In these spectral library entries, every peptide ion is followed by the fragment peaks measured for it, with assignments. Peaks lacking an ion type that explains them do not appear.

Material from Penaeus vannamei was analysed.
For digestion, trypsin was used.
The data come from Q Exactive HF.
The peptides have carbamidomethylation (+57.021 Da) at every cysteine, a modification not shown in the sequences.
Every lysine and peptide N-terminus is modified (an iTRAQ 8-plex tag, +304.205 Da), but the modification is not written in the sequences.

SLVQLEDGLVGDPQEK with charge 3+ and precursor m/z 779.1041
(403.239,548) y4++,
(451.315,905) y1+,
(505.329,291) b2+,
(580.361,312) y2+,
(604.398,457) b3+,
(732.454,627) b4+,
(805.471,999) y4+,
(845.541,260) b5+,
(977.521,378) y6+,
(1146.630,666) b8+
Est. probability: 99%

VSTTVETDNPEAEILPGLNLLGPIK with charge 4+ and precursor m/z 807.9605
(155.081,213) int. PG,
(227.102,253) int. PE,
(268.165,174) int. LPG,
(298.139,189) int. PEA,
(305.210,137) cleaved tag,
(331.230,279) y3++,
(382.208,482) int. PGLN,
(404.278,315) b1+,
(427.182,205) int. PEAE,
(451.316,613) y1+,
(495.292,294) int. PGLNL,
(564.405,117) y2+,
(661.454,497) y3+,
(693.407,122) b4+,
(718.475,999) y4+,
(792.476,212) b5+,
(831.558,260) y5+,
(921.517,227) b6+,
(1137.591,175) b8+,
(1251.633,382) b9+
Est. probability: 99%